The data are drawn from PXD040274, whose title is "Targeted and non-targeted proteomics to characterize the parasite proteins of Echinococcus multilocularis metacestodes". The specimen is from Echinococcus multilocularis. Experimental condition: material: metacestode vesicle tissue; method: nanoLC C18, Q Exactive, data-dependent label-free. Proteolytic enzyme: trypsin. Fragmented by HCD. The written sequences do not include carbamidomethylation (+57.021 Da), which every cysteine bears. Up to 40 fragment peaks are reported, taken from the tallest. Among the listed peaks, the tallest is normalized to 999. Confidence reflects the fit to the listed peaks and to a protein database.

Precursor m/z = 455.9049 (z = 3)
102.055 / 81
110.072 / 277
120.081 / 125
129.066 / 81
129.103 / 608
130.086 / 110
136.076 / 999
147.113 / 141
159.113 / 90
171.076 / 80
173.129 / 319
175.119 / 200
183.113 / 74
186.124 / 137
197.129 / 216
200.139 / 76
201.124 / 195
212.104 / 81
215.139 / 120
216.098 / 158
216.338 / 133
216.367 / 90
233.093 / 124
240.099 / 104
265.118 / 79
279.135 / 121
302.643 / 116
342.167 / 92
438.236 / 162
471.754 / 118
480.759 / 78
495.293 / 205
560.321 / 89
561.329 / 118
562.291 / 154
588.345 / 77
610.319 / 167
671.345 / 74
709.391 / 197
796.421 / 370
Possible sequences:
1. ELYEDKDGLRK [fairly confident, 90%]
Modified residues: none; Theoretical neutral mass: 1364.6936 Da; Share of listed intensity explained: 40%; Bond coverage: 4 of 10; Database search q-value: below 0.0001; From protein: Splicing factor 3a subunit 3 (EmuJ_000377800, A0A068Y3D8); Protein positions: 59-69; Taxon: Echinococcus multilocularis; Observed mass: 1364.693 Da
What each peak is: 147.113 [y1], 588.345 [y5], 480.759 [y8(2+)], 562.291 [y9(2+)], 129.103 [y1-H2O], 130.086 [y1-NH3], 200.139 [y3-NH3(2+)], 471.754 [y8-H2O(2+)], 610.319 [y10-NH3(2+)], 102.055 [a1], 215.139 [a2], 136.076 [Y immonium]